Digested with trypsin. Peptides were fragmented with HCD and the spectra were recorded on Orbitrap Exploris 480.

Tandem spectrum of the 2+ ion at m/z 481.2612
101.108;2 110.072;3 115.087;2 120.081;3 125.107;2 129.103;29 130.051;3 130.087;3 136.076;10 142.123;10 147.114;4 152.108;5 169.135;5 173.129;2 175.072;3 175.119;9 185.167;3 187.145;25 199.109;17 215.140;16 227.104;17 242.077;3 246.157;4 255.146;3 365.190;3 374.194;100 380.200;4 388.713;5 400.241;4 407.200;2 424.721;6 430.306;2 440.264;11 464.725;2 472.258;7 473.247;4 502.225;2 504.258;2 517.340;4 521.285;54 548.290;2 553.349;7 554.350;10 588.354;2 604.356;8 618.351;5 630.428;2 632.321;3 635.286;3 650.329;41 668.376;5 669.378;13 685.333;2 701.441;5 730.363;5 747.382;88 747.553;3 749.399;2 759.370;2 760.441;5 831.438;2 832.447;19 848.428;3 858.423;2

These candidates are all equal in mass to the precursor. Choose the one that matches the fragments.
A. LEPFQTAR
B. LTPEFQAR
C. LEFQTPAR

B, peptide LTPEFQAR. Match counts for b and y ions: 4 for A, 9 for B and 4 for C.

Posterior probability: 99%
Assigned peaks:
175.119 → y1
246.157 → y2
521.285 → y4
650.329 → y5
747.382 → y6
374.194 → y6^2
848.428 → y7
424.721 → y7^2
215.140 → b2
504.258 → y4-NH3
632.321 → y5-H2O
365.190 → y6-H2O^2
187.145 → a2
472.258 → parent-H2O^2
199.109 → int. TP
227.104 → int. PE
120.081 → immonium F